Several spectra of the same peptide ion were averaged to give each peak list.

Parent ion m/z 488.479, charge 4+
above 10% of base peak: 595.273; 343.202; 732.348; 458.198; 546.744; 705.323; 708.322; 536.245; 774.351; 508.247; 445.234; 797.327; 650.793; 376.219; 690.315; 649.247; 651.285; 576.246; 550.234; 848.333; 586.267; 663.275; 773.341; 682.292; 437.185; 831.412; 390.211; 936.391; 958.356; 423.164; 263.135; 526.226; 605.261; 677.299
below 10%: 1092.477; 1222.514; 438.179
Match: VYLC[Carbamidomethyl]PEPTC[Carbamidomethyl]VHHDPAR
Conf.: almost certain
Lower-ranked matches: -
Modified residues: carbamidomethylation on C4 and carbamidomethylation on C9
Bond coverage: 8 of 15
Residues whose order the peaks leave open: V1-Y2, P5-P7, T8-C9, H12-D13, P14-R16
Fragment annotation:
mz,ion
263.135,b2
343.202,y3
376.219,b3
437.185,int. YLC[Carbamidomethyl]
458.198,int. PTC[Carbamidomethyl]V
508.247,a4
536.245,b4
546.744,y9^2
586.267,y10-H2O^2
595.273,y5
650.793,y11-H2O^2
651.285,y11-NH3^2
708.322,y12^2
732.348,y6
831.412,y7
1092.477,y9

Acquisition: organism=Zea mays. Fragmentation: CID.